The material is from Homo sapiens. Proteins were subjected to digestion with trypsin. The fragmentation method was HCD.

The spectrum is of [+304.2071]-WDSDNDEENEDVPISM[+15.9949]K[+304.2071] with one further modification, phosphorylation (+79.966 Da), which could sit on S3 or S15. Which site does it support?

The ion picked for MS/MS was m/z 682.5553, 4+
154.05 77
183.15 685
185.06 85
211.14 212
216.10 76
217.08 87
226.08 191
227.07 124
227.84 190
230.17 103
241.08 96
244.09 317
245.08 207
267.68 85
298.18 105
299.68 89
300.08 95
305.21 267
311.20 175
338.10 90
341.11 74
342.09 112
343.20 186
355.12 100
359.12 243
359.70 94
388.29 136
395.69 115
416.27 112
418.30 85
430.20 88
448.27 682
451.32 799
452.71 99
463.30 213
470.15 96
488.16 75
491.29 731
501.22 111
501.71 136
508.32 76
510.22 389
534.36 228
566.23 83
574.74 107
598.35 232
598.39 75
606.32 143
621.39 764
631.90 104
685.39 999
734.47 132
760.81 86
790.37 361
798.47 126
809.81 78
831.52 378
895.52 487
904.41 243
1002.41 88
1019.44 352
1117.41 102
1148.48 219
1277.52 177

Take y5 2+ at 448.27, y3 at 685.39 and y5 at 895.52: this evidence fits S3 and not S15. It sits on S3: [+304.2071]-WDS[+79.9663]DNDEENEDVPISM[+15.9949]K[+304.2071].

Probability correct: 0.99
Interpreted peaks: [(183.15, "PI-CO internal"), (211.14, "PI internal"), (216.10, "EN-CO internal"), (217.08, "DE-CO internal"), (226.08, "EN-H2O internal"), (227.07, "DE-H2O internal"), (244.09, "EN internal"), (245.08, "DE internal"), (267.68, "y2-CH4SO 2+"), (298.18, "PIS internal"), (299.68, "y2 2+"), (305.21, "intact tag"), (311.20, "y3-CH4SO 2+"), (341.11, "NDE-H2O internal"), (343.20, "y3 2+"), (359.12, "NDE internal"), (416.27, "y5-CH4SO 2+"), (448.27, "y5 2+"), (451.32, "y1"), (463.30, "a1"), (488.16, "NDEE internal"), (491.29, "b1"), (534.36, "y2-CH4SO"), (598.35, "y2"), (606.32, "b2"), (621.39, "y3-CH4SO"), (685.39, "y3"), (734.47, "y4-CH4SO"), (790.37, "b4-H3PO4"), (798.47, "y4"), (831.52, "y5-CH4SO"), (895.52, "y5"), (904.41, "b5-H3PO4"), (1019.44, "b6-H3PO4"), (1117.41, "b6"), (1148.48, "b7-H3PO4"), (1277.52, "b8-H3PO4")]